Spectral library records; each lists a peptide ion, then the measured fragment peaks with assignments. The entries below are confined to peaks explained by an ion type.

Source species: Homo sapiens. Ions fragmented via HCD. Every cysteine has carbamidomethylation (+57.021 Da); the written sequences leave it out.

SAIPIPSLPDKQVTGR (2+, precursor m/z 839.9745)
1407.792  19.8 [y13]; 1197.656  76.7 [y11]; 1101.608  4.2 [y10 13C]; 1100.596  3.9 [y10]; 1013.576  3.9 [y9]
900.486  57.1 [y8]; 704.399  14.7 [y13^2]; 688.409  40.5 [y6]; 599.332  100.0 [y11^2]; 590.329  3.0 [y11-H2O^2]
550.805  4.1 [y10^2]; 507.291  9.7 [y9^2]; 450.748  9.6 [y8^2]; 369.212  14.5 [b4]; 351.201  3.0 [b4-H2O]
341.218  8.6 [a4]; 333.187  3.0 [y3]; 326.169  3.2 [internal LPD]; 298.175  3.2 [internal IPS]; 280.165  14.9 [internal IPS-H2O]
272.160  4.8 [b3]; 211.144  13.3 [internal IP]; 185.092  8.1 [internal PS]; 183.149  27.1 [internal IP-CO]; 167.082  9.0 [internal PS-H2O]
Chance of being right: 99%